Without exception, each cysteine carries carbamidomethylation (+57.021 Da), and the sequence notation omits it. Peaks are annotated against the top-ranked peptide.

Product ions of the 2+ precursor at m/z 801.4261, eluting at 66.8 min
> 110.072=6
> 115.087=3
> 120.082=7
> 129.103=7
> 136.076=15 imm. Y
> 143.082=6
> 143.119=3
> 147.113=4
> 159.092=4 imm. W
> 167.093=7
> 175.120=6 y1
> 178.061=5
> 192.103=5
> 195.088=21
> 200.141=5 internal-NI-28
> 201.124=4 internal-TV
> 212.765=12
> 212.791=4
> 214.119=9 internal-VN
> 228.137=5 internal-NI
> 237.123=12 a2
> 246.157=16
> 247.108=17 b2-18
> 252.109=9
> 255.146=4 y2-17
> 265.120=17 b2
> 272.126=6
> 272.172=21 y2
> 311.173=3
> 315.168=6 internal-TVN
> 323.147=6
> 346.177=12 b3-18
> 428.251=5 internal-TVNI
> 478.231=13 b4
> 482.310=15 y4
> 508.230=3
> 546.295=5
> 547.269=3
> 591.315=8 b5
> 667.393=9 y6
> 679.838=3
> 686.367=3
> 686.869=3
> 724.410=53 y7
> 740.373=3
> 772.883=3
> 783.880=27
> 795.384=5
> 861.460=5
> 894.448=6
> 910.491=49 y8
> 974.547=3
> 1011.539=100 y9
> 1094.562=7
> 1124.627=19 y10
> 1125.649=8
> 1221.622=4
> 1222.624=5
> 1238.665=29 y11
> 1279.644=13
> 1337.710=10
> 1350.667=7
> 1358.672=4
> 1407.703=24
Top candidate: YTVNITWGGQPIPR 99%
Modifications: none | Formula: C74H112N20O20 | Precursor error: +0.9 ppm | Intensity explained: 60% | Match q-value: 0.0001 | From protein: Filamin-C isoform X1 (flnca, A0AC58IZ27) | Protein positions: 570-583 | Organism: Danio rerio | Measured neutral mass: 1600.838 Da

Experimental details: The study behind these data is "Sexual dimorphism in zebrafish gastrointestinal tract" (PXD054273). Source organism: Danio rerio. Recorded for this sample: material: gastrointestinal tract. The proteins underwent trypsin digestion. Instrument and fragmentation method: Q Exactive HF, HCD.